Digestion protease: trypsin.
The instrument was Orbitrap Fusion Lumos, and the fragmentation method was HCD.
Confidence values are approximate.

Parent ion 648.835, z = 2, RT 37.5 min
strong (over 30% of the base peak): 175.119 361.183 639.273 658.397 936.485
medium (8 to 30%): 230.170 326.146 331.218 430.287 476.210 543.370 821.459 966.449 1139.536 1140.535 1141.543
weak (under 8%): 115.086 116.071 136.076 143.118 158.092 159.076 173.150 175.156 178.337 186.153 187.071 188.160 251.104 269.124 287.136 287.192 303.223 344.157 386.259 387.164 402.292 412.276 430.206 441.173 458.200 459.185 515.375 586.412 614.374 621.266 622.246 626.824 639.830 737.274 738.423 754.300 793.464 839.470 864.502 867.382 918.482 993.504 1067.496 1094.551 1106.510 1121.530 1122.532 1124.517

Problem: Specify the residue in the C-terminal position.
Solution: Arginine, R.

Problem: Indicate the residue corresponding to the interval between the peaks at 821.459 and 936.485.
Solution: That is a gap of 115.026, so it matches asparagine (N) with deamidation (residue mass 115.027).

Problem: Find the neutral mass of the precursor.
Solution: Computed: 1295.655 Da. Method: (m/z − 1.00728) × 2.

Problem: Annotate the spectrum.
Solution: 175.119 = y1, 361.183 = y3, 476.210 = y4, 639.273 = y5, 754.300 = y6, 867.382 = y7, 966.449 = y8, 331.218 = b1, 430.287 = b2, 543.370 = b3, 658.397 = b4, 821.459 = b5, 936.485 = b6, 993.504 = b7, 158.092 = y1-NH3, 287.136 = y2-NH3, 344.157 = y3-NH3, 458.200 = y4-H2O, 459.185 = y4-NH3, 621.266 = y5-H2O, 622.246 = y5-NH3, 737.274 = y6-NH3, 412.276 = b2-H2O, 918.482 = b6-H2O, 303.223 = a1, 402.292 = a2, 515.375 = a3, 793.464 = a5, 639.830 = precursor-H2O(2+), 159.076 = internal GE-CO, 187.071 = internal GE, 136.076 = imm Y, 230.170 = tag ion

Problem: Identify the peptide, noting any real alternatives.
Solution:
1. (+229.16)-TVIDYN(+0.98)GER [0.99]

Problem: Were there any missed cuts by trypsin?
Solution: No site was missed.